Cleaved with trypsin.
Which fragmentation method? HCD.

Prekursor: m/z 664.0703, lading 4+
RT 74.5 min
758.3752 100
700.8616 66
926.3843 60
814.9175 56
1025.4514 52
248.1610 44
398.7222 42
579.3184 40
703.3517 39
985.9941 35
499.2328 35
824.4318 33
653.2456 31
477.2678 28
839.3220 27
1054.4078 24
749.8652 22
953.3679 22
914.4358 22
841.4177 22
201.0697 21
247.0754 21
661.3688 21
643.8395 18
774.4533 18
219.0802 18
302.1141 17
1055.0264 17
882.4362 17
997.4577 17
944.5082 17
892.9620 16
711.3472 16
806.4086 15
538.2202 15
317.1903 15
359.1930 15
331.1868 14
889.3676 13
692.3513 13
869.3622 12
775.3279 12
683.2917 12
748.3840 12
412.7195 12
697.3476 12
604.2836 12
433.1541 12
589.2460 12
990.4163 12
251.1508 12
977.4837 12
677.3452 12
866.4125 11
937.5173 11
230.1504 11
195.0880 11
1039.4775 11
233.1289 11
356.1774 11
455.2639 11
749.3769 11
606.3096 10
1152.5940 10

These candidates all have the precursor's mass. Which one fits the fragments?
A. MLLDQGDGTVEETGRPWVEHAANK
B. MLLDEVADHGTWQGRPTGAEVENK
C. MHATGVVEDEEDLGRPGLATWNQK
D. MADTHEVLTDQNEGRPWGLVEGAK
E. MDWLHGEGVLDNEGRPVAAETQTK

MDWLHGEGVLDNEGRPVAAETQTK, listed as E. Counting the matched b and y ions gives 1 for A, 1 for B, 1 for C, 1 for D and 21 for E.

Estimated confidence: fairly high
Explained peaks: 195.09 internal HG; 219.08 a2; 230.15 y2-18; 247.08 b2; 248.16 y2; 251.15 internal LH; 302.11 internal DW; 359.19 y3-17; 433.15 b3; 477.27 y4; 579.32 y11^2; 606.31 y5; 643.84 y12^2; 677.35 y6; 683.29 b5; 692.35 y13-17^2; 700.86 y13^2; 703.35 y20^3; 748.38 y7; 749.38 y14-18^2; 749.87 y14-17^2; 758.38 y14^2; 806.41 y15-17^2; 814.92 y15^2; 841.42 y23^3; 869.36 b7; 892.96 y17^2; 926.38 b8; 944.51 y9; 977.48 y19-17^2; 985.99 y19^2; 997.46 a9; 1025.45 b9